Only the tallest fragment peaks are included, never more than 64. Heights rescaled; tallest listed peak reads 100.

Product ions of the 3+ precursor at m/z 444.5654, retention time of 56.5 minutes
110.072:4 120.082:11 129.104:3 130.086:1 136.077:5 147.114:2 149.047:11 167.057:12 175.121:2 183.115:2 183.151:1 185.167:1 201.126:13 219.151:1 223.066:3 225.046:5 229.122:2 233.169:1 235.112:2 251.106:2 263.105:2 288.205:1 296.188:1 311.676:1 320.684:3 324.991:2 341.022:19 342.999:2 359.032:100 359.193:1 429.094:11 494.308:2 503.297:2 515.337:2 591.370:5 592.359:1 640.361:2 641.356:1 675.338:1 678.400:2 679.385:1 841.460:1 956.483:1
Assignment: DLFDYSPPLHK
Certainty: very high
Could also be: none
Modified residues: none
Precursor error: +14.0 ppm
Share of listed intensity explained: 21%
Bonds covered: 7 of 10
Organism: Homo sapiens
Order not fixed by the main ion series: D1-L2, P8-H10
What each peak is: 110.07 [imm. H] | 120.08 [imm. F] | 129.10 [y1-H2O] | 130.09 [y1-NH3] | 136.08 [imm. Y] | 147.11 [y1] | 201.13 [a2] | 229.12 [b2] | 296.19 [y5++] | 494.31 [y4] | 591.37 [y5] | 678.40 [y6] | 841.46 [y7] | 956.48 [y8]

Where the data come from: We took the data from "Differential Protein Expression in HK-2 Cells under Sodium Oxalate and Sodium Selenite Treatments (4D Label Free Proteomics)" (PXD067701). The sample was prepared from Homo sapiens. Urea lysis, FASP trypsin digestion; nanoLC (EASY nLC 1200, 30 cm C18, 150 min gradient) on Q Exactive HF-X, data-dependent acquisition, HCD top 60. Protease for the digest: trypsin. Fragmented using HCD.